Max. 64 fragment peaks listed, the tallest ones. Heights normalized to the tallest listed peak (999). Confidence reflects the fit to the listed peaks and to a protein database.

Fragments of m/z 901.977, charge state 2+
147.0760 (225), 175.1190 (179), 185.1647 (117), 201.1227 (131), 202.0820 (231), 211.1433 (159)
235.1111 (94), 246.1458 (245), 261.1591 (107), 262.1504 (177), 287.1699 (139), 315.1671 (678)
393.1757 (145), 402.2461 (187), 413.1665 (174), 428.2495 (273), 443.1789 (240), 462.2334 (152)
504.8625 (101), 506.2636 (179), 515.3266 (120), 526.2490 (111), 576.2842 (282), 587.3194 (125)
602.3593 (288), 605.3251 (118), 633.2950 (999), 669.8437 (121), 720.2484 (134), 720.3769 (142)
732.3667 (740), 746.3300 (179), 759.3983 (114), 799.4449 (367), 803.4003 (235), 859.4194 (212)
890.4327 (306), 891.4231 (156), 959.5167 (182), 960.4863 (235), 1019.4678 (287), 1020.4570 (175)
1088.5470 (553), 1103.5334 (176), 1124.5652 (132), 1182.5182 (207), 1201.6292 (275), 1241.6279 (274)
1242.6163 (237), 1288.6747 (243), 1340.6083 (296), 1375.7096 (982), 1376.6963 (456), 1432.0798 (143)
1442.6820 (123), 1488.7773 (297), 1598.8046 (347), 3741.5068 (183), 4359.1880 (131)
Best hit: NSLISSLEEEVSILNR
Conf.: confident, 99%
Next best: nothing close
Mods: none; Formula: C76H131N21O29; Theoretical neutral mass: 1801.9422 Da; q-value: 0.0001; Source protein: Nuclear mitotic apparatus protein 1 (NUMA1, Q14980); Residues whose order the peaks leave open: N1-S2, E9-V11, L14-N15
What each peak is: 175.1190: y1; 202.0820: b2; 287.1699: a3; 315.1671: b3; 402.2461: y3; 428.2495: b4; 515.3266: y4; 602.3593: y5; 959.5167: y8; 1088.5470: y9; 1201.6292: y10; 1288.6747: y11; 1375.7096: y12; 1488.7773: y13

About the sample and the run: Sample: Homo sapiens. Sample details: material: cells; extract: streptavidin pull-down of biotinylated proteins. Proteins were cut into peptides with trypsin. Spectrometer: Q Exactive HF. Charge deconvolution was applied to those fragments whose charge was readable.